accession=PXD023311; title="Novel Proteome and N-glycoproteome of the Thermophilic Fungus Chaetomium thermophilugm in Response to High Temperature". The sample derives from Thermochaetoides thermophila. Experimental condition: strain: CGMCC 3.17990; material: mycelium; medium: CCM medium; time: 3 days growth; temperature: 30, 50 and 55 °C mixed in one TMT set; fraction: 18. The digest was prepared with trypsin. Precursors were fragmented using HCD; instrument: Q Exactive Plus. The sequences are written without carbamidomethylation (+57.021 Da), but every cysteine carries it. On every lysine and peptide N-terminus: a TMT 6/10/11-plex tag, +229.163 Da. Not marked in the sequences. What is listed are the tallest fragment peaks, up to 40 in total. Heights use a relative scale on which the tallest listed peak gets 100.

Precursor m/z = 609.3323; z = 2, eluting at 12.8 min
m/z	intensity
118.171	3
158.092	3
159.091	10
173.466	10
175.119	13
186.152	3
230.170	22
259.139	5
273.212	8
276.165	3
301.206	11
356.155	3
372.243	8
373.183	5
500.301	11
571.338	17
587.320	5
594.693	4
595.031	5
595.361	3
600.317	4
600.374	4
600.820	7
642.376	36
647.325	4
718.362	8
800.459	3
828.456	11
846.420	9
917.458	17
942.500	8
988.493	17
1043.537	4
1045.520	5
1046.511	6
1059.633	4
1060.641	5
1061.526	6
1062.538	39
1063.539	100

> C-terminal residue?
Arginine (R)

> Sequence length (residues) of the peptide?
9 amino acid residues.

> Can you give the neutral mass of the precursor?
M = (m/z − 1.00728) × 2 = 1216.650 Da.

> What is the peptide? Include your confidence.
AAQAAWNTR
Est. probability: 99%

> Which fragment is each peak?
158.092: y_1-NH3
159.091: imm W
175.119: y_1
230.170: intact tag
259.139: y_2-NH3
273.212: a_1
276.165: y_2
301.206: b_1
372.243: b_2
373.183: y_3-NH3
500.301: b_3
571.338: b_4
600.820: precursor-NH3 2+
642.376: b_5
647.325: y_5
718.362: y_6
800.459: a_6
828.456: b_6
846.420: y_7
917.458: y_8
942.500: b_7
1043.537: b_8

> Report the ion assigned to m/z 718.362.
The peak at m/z 718.362 is y_6: the last 6 residues (AAWNTR), charge 1+.

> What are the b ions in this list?
b1, b2, b3, b4, b5, b6, b7 and b8.

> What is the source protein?
DUF1348-domain-containing protein (CTHT_0014350, G0S1P6, Chaetomium thermophilum), residues 22 to 30.